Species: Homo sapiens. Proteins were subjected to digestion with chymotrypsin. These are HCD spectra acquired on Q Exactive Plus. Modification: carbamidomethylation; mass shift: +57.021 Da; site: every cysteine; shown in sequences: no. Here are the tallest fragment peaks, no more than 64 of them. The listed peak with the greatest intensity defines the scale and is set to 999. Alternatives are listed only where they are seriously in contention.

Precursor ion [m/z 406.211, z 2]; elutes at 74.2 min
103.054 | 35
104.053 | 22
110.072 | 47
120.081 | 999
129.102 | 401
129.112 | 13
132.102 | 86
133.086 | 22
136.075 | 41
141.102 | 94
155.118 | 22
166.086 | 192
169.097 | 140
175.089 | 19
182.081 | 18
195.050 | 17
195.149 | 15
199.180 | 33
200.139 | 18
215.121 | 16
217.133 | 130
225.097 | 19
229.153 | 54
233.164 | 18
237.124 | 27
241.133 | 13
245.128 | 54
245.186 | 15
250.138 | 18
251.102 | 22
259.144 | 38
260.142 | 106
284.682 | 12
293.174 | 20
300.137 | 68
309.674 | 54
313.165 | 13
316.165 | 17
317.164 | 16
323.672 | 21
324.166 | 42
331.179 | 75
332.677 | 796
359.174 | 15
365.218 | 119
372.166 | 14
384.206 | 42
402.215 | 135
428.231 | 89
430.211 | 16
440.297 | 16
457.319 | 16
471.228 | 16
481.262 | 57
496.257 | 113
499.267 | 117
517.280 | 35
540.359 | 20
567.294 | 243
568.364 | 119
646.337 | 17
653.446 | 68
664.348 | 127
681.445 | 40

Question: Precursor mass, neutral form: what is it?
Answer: In daltons, 810.407, from (m/z − 1.00728) × 2.

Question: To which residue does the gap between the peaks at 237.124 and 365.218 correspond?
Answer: It works out to 128.094, which fits lysine (K) (residue mass 128.095).

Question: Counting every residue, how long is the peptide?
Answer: Residue count: 7.

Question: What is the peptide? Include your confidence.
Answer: FPAMKAF
Est. probability: 99%
Also possible: none close

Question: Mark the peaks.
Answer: 104.053 immonium M | 120.081 immonium F | 141.102 internal-PA-CO | 166.086 y1 | 169.097 internal-PA | 200.139 internal-KA | 217.133 a2 | 237.124 y2 | 245.128 b2 | 260.142 internal-MK | 300.137 internal-PAM | 316.165 b3 | 323.672 b6²⁺ | 324.166 y6-NH3²⁺ | 331.179 internal-AMK | 332.677 y6²⁺ | 365.218 y3 | 402.215 internal-AMKA | 428.231 internal-PAMK | 496.257 y4 | 499.267 internal-PAMKA | 567.294 y5 | 646.337 b6 | 664.348 y6

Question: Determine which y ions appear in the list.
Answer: y1, y2, y3, y4, y5 and y6.

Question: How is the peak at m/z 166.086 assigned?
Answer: The peak at m/z 166.086 is the ion y1, which here means the last residue (F), charge 1+.